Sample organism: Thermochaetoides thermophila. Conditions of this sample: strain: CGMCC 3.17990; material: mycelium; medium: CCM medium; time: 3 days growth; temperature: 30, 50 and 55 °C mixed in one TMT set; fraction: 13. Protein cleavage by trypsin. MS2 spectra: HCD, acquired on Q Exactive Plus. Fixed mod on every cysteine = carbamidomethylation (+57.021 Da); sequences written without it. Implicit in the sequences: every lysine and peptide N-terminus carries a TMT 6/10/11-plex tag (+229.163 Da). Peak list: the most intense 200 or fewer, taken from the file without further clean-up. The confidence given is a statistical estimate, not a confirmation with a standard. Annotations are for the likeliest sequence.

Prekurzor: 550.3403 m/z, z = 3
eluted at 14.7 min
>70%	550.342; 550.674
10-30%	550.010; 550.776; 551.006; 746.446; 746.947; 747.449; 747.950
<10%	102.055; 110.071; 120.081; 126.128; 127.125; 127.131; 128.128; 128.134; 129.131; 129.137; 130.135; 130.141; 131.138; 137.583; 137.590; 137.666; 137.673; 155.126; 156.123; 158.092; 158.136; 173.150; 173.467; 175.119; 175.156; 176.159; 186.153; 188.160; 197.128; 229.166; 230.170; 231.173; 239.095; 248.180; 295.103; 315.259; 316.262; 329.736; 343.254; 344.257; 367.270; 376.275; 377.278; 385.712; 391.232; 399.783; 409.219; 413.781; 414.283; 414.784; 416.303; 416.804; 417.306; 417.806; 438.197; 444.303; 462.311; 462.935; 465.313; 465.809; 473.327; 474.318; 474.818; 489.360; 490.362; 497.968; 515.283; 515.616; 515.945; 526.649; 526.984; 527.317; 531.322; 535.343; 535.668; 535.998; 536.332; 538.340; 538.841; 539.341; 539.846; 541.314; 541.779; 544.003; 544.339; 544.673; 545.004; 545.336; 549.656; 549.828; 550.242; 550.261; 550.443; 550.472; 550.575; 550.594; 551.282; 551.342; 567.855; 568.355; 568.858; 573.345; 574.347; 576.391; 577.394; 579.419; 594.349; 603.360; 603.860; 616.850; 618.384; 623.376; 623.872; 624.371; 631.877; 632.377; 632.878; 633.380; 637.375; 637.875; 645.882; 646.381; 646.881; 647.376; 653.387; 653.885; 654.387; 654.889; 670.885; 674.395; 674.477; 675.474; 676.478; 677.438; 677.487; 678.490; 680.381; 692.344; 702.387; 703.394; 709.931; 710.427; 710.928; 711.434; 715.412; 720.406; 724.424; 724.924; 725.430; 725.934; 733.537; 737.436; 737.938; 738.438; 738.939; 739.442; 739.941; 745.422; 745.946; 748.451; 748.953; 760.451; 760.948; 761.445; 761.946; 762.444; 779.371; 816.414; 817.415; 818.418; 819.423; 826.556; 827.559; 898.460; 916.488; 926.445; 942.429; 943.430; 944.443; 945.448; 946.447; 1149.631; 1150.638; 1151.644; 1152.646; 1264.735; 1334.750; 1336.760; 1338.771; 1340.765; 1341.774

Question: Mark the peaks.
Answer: 376.275 = y1 +K, 733.537 = y2 +K, 367.270 = y2^2, 416.804 = y3^2 +V, 474.318 = y4^2 +D, 538.841 = y5^2 +E, 603.360 = y6^2 +E, 653.885 = y7^2 +T, 343.254 = b1 +I, 444.303 = b2 +T, 573.345 = b3 +E, 702.387 = b4 +E, 817.415 = b5 +D, 916.488 = b6 +V, 637.375 = b7^2 +K, 465.313 = y4-H2O^2, 465.809 = y4-NH3^2, 594.349 = y6-H2O^2, 315.259 = a1, 416.303 = a2, 674.395 = a4, 544.339 = precursor-H2O^3, 550.342 = precursor^3, 102.055 = imm(E), 230.170 = cleaved tag, 126.128 = reporter ion, 127.125 = reporter ion, 127.131 = reporter ion, 128.128 = reporter ion, 128.134 = reporter ion, 129.131 = reporter ion, 129.137 = reporter ion, 130.135 = reporter ion, 130.141 = reporter ion, 131.138 = reporter ion, 231.173 = cleaved tag isotope, 316.262 = a1 isotope, 344.257 = b1 isotope, 377.278 = y1 isotope, 417.306 = y3^2 isotope, 417.806 = y3^2 2nd isotope, 474.818 = y4^2 isotope, 539.341 = y5^2 isotope, 539.846 = y5^2 2nd isotope, 544.673 = precursor-H2O^3 isotope, 545.004 = precursor-H2O^3 2nd isotope, 545.336 = precursor-H2O^3 3rd isotope, 574.347 = b3 isotope, 603.860 = y6^2 isotope, 637.875 = b7^2 isotope, 654.387 = y7^2 isotope, 654.889 = y7^2 2nd isotope, 703.394 = b4 isotope, 818.418 = b5 isotope, 819.423 = b5 2nd isotope

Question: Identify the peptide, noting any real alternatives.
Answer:
- ITEEDVKK, probability 0.99

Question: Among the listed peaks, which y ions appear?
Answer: y1, y2, y3, y4, y5, y6 and y7.

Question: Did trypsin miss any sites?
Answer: 1 missed: after K7.